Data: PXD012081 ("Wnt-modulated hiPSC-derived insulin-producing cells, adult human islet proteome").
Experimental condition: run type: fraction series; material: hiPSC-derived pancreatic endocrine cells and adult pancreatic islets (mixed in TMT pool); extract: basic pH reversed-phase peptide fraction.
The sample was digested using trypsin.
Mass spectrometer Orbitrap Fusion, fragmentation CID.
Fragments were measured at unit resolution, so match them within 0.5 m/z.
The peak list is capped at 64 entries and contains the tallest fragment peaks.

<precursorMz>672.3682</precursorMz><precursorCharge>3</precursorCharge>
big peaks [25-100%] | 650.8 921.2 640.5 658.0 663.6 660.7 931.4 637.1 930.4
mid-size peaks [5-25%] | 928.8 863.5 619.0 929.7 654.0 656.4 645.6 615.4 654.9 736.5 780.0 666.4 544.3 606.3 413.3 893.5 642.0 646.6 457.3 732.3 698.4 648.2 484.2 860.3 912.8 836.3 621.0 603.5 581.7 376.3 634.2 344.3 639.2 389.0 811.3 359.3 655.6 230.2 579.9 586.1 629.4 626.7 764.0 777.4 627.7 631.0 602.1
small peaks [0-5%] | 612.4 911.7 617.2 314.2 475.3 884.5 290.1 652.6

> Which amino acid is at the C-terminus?
R = arginine.

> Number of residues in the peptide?
Peptide length = 14 residues.

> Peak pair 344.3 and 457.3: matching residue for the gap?
Taking the difference yields 113.0, in agreement with leucine or isoleucine (L/I), residue mass 113.1.

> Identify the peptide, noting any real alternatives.
1) [TMT6plex]-NISPGLQNGEK[TMT6plex]EDR: 95%

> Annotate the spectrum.
y2 = 290.1 | b1 = 344.3 | b2 = 457.3 | b3 = 544.3 | precursor-H2O^3 = 666.4 | b5 = 698.4 | y11^2 = 736.5 | y12^2 = 780.0 | b12^2 = 863.5 | b13^2 = 921.2

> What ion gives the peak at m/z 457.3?
m/z: 457.3 | Ion: b2 | Description: the first 2 residues (NI), charge 1+